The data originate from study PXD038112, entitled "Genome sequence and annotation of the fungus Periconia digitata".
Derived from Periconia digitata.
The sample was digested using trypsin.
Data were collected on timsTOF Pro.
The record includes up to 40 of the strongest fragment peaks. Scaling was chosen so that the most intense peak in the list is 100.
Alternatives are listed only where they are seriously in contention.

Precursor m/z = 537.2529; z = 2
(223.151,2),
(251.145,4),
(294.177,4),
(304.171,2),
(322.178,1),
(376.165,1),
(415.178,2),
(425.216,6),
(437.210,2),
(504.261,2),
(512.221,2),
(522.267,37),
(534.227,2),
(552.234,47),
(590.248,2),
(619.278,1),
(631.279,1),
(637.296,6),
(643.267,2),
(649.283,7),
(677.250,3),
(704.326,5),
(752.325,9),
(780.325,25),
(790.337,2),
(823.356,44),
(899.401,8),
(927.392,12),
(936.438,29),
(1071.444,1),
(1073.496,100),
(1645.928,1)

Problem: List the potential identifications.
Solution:
1) HLADDPMFK, 99%

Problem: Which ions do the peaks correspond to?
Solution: 223.151 [a2], 251.145 [b2], 294.177 [y2], 304.171 [b3-H2O], 376.165 [int(PMF)], 415.178 [int(LADD)], 425.216 [y3], 437.210 [b4], 504.261 [y4-H2O], 522.267 [y4], 534.227 [b5-H2O], 552.234 [b5], 619.278 [y5-H2O], 631.279 [b6-H2O], 637.296 [y5], 649.283 [b6], 752.325 [y6], 780.325 [b7], 823.356 [y7], 899.401 [a8], 927.392 [b8], 936.438 [y8], 1073.496 [precursor]

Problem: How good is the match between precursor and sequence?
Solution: Expected m/z 537.2579; deviation -9.2 ppm.